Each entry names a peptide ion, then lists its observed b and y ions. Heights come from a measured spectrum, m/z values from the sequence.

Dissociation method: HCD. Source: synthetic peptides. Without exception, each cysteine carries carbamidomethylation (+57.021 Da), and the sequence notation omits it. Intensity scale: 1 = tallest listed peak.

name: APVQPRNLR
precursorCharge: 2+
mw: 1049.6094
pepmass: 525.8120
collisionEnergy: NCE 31
masses: [169.0972, 175.1190, 268.1656, 288.2030, 325.1927, 328.2036, 392.2328, 396.2242, 402.2459, 441.7670, 490.2934, 649.3780, 655.3998, 763.4210, 783.4584, 876.5050, 882.5268]
heights: [0.54, 1.00, 0.36, 0.11, 0.41, 0.20, 0.21, 0.38, 0.16, 0.16, 0.91, 0.09, 0.38, 0.14, 0.20, 0.52, 0.12]
label: ["b2", "y1", "b3", "y2", "b6++", "y5++", "y6++", "b4", "y3", "y7++", "y8++", "b6", "y5", "b7", "y6", "b8", "y7"]

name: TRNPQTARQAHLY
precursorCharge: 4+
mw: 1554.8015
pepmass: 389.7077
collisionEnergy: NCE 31
masses: [182.0812, 186.6031, 235.1295, 258.1561, 295.1652, 309.1703, 372.1990, 395.5439, 429.7327, 469.2518, 480.2565, 485.5919, 527.2811, 544.2858, 562.7996, 592.8122, 597.3104, 631.3198]
heights: [0.22, 0.01, 0.06, 0.35, 0.21, 0.01, 1.00, 0.17, 0.06, 0.04, 0.32, 0.02, 0.03, 0.07, 0.04, 0.02, 0.02, 0.03]
label: ["y1", "b3++", "b4++", "b2", "y2", "b8+++", "b3", "y10+++", "y7++", "b4", "y8++", "y12+++", "b9++", "y9++", "b10++", "y10++", "b5", "y5"]

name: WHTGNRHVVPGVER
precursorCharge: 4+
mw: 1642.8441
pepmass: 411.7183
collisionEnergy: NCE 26
masses: [175.1190, 279.1557, 297.1440, 304.1616, 324.1455, 330.1668, 363.1897, 403.2299, 445.2124, 460.2514, 486.5955, 494.7466, 544.2808, 557.3042, 621.3180, 752.3587, 889.4176]
heights: [0.08, 0.92, 0.03, 0.06, 0.15, 0.05, 0.02, 0.08, 0.60, 0.42, 0.02, 0.48, 0.19, 1.00, 0.04, 0.02, 0.07]
label: ["y1", "y5++", "b7+++", "y2", "b2", "b8+++", "b9+++", "y3", "b7++", "y4", "y13+++", "b8++", "b9++", "y5", "b11++", "b6", "b7"]

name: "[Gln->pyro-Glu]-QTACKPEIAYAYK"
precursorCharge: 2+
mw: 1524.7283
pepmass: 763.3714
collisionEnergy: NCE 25
masses: [147.1128, 284.1241, 310.1761, 381.2133, 444.1548, 477.7502, 491.7368, 541.7977, 544.2766, 572.2497, 573.2684, 608.7870, 615.3137, 621.8130, 657.3315, 669.3025, 728.3978, 798.3451, 857.4404, 911.4291, 954.4931, 982.4662, 1082.5880, 1145.5295, 1216.5667, 1379.6300]
heights: [0.12, 0.01, 0.26, 0.17, 0.16, 0.01, 0.06, 0.08, 0.10, 0.05, 0.07, 0.04, 0.12, 0.09, 0.06, 0.02, 0.05, 0.04, 0.03, 0.08, 1.00, 0.16, 0.09, 0.08, 0.16, 0.06]
label: ["y1", "b3", "y2", "y3", "b4", "y8++", "b9++", "y9++", "y4", "b5", "b10++", "b11++", "y5", "y10++", "y11++", "b6", "y6", "b7", "y7", "b8", "y8", "b9", "y9", "b10", "b11", "b12"]

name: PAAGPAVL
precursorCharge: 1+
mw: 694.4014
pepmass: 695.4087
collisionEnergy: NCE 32
masses: [169.0972, 231.1703, 240.1343, 297.1557, 394.2085, 399.2602, 456.2816, 465.2456, 527.3188, 564.3140, 598.3559]
heights: [0.44, 0.13, 0.28, 0.85, 0.14, 0.52, 0.16, 1.00, 0.08, 0.72, 0.04]
label: ["b2", "y2", "b3", "b4", "b5", "y4", "y5", "b6", "y6", "b7", "y7"]

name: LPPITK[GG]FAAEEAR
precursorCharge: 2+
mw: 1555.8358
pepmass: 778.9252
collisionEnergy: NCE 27
masses: [175.1190, 211.1441, 246.1561, 308.1969, 375.1987, 421.2809, 504.2412, 522.3286, 575.2784, 646.3155, 673.8568, 722.3832, 764.4665, 793.3839, 911.5349, 982.5720, 1035.5217, 1136.5695, 1249.6536, 1346.7063]
heights: [0.01, 0.14, 0.04, 0.04, 0.02, 0.03, 0.02, 0.01, 0.04, 0.04, 0.24, 1.00, 0.03, 0.08, 0.02, 0.02, 0.06, 0.13, 0.03, 0.44]
label: ["y1", "b2", "y2", "b3", "y3", "b4", "y4", "b5", "y5", "y6", "y11++", "y12++", "b6", "y7", "b7", "b8", "y8", "y9", "y10", "y11"]

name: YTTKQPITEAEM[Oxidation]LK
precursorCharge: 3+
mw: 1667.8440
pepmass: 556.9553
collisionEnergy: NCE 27
masses: [147.1128, 260.1969, 265.1183, 304.1596, 311.6634, 360.1898, 407.2323, 416.7318, 419.2048, 467.2556, 494.2609, 524.2732, 531.7769, 536.2748, 588.3025, 607.3120, 622.3195, 652.3500, 702.8738, 719.3723, 736.3546, 753.3976, 832.4564, 837.4022, 933.5040, 950.4863, 1047.5391, 1175.5977]
heights: [0.05, 0.03, 0.24, 0.04, 0.02, 0.28, 0.06, 0.06, 0.10, 0.07, 0.06, 0.08, 0.02, 0.11, 0.02, 0.32, 0.38, 0.06, 0.32, 0.12, 0.27, 0.20, 0.09, 1.00, 0.02, 0.02, 0.15, 0.03]
label: ["y1", "y2", "b2", "y5++", "b5++", "b6++", "y3", "b7++", "y7++", "b8++", "b4", "y9++", "b9++", "y4", "y10++", "y5", "b5", "y11++", "y12++", "b6", "y6", "y13++", "b7", "y7", "b8", "y8", "y9", "y10"]

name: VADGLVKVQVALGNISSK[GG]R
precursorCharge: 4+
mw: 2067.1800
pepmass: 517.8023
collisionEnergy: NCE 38
masses: [171.1128, 175.1190, 286.1397, 296.1641, 343.1612, 352.7061, 417.2568, 438.2383, 455.7715, 504.2889, 505.2985, 540.8242, 555.3137, 591.3209, 683.4086, 704.4050, 757.4441, 782.4771, 818.4479, 875.4694, 910.5356, 988.5534, 1009.6041, 1059.5906, 1080.6411, 1158.6589]
heights: [0.23, 0.12, 0.13, 0.01, 0.01, 0.02, 0.04, 0.02, 0.05, 0.29, 0.06, 0.01, 0.05, 1.00, 0.04, 0.16, 0.01, 0.03, 0.12, 0.33, 0.15, 0.10, 0.01, 0.04, 0.04, 0.01]
label: ["b2", "y1", "b3", "y4++", "b4", "y5++", "y2", "y7++", "b9++", "y3", "y13+++", "b11++", "b6", "y4", "b7", "y5", "y13++", "b8", "y6", "y7", "b9", "y8", "b10", "y9", "b11", "y10"]

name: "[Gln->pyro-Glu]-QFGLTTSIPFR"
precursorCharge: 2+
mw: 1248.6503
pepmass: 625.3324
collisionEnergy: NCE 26
masses: [175.1190, 259.1077, 316.1292, 322.1874, 411.2294, 419.2401, 429.2133, 530.2609, 532.3242, 619.3562, 631.3086, 720.4039, 821.4516]
heights: [0.05, 0.03, 0.02, 0.02, 0.02, 1.00, 0.17, 0.40, 0.17, 0.37, 0.03, 0.59, 0.73]
label: ["y1", "b2", "b3", "y2", "y7++", "y3", "b4", "b5", "y4", "y5", "b6", "y6", "y7"]

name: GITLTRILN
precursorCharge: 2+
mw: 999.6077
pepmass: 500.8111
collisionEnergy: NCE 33
masses: [133.0608, 171.1128, 246.1448, 272.1605, 321.7003, 515.3300, 616.3777, 642.3933, 729.4617, 830.5094, 868.5615]
heights: [0.33, 0.35, 0.07, 0.18, 0.04, 0.12, 0.78, 0.14, 0.49, 1.00, 0.11]
label: ["y1", "b2", "y2", "b3", "b6++", "y4", "y5", "b6", "y6", "y7", "b8"]

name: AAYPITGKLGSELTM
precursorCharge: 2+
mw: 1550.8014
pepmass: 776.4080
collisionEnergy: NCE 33
masses: [143.0815, 150.0583, 251.1060, 306.1448, 364.1901, 403.1976, 516.2817, 594.8166, 617.3293, 623.8392, 674.3508, 705.3708, 750.3702, 878.4652, 915.5298, 935.4866, 972.5513, 1036.5343, 1149.6184, 1188.6259, 1246.6711, 1301.7100]
heights: [0.13, 0.41, 1.00, 0.27, 0.04, 0.18, 0.05, 0.01, 0.05, 0.34, 0.05, 0.10, 0.07, 0.08, 0.05, 0.36, 0.02, 0.91, 0.23, 0.08, 0.70, 0.04]
label: ["b2", "y1", "y2", "b3", "y3", "b4", "b5", "b12++", "b6", "y12++", "b7", "y13++", "y7", "y8", "b9", "y9", "b10", "y10", "y11", "b12", "y12", "b13"]

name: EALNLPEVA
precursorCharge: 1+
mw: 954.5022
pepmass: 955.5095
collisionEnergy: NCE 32
masses: [201.0870, 314.1711, 415.2187, 428.2140, 528.3028, 541.2980]
heights: [0.13, 0.16, 1.00, 0.47, 0.13, 0.33]
label: ["b2", "b3", "y4", "b4", "y5", "b5"]